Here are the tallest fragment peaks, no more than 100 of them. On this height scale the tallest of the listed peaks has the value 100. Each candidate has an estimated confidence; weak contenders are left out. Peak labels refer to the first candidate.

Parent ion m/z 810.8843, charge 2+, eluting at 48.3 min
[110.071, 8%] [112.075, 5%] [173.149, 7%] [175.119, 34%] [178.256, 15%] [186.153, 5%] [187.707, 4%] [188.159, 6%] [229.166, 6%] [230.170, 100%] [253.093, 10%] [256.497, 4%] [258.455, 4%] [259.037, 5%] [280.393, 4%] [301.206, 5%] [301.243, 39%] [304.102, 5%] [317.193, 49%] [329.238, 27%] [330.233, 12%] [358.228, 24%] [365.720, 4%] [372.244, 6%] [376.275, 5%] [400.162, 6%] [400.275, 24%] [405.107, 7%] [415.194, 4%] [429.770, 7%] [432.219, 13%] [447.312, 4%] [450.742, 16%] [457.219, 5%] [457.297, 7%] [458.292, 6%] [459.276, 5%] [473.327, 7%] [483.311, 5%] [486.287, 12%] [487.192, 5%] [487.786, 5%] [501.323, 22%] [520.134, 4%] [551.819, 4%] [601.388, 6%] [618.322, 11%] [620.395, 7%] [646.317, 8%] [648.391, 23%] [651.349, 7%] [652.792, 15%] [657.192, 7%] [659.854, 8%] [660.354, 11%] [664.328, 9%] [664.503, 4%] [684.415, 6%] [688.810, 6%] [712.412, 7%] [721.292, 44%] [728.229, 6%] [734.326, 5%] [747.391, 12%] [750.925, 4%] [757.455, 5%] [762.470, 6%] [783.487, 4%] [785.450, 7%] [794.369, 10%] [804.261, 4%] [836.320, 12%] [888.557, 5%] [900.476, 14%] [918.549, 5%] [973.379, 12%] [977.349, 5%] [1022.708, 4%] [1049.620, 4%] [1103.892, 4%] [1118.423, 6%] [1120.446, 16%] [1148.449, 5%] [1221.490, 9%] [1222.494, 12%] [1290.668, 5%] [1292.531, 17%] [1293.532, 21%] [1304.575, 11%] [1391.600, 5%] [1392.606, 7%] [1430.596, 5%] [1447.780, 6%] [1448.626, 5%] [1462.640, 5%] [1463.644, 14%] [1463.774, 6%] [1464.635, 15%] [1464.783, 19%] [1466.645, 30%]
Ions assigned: y1 +R = 175.12, y3 +AA = 317.19, y4 +D = 432.22, y6 +C[Carbamidomethyl]E = 721.29, y7 +D = 836.32, y8 +H = 973.38, y8^2 = 487.19, y9 +F = 1120.45, y10 +T = 1221.49, y11 +A = 1292.53, b1 +[TMT6plex]-V = 329.24, b2 +A = 400.28, b3 +T = 501.32, b4 +F = 648.39, b5 +H = 785.45, b6 +D = 900.48, b6^2 = 450.74, b9 +C[Carbamidomethyl]ED = 1304.58, b9^2 = 652.79, y4-NH3 = 415.19, b3-H2O = 483.31, a1 = 301.24, a3 = 473.33, a4 = 620.40, a5 = 757.46, FHD internal = 400.16, DC[Carbamidomethyl]E internal = 405.11, ATFH internal = 457.22, DC[Carbamidomethyl]ED internal = 520.13, imm(H) = 110.07, cleaved tag = 230.17, y10 M+1 = 1222.49, y11 M+1 = 1293.53
Best candidate: [TMT6plex]-VATFHDC[Carbamidomethyl]EDAAR
Confidence in the match: 99%
PTMs: a TMT 6/10/11-plex tag on the N-terminus and carbamidomethylation on C7
Molecular formula: C65[13C]4H106N19[15N]O23S
Mass error: -1.5 ppm
Bonds covered: 9 of 11
Observed mass: 1619.754 Da

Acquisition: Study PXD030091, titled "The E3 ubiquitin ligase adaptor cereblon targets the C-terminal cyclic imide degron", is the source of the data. Species in the dataset: Homo sapiens and Bos taurus. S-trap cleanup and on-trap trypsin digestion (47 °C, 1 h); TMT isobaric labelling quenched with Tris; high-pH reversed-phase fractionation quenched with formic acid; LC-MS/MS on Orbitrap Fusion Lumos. Proteins were subjected to digestion with trypsin. Note that the data were acquired on Orbitrap Fusion Lumos with HCD fragmentation.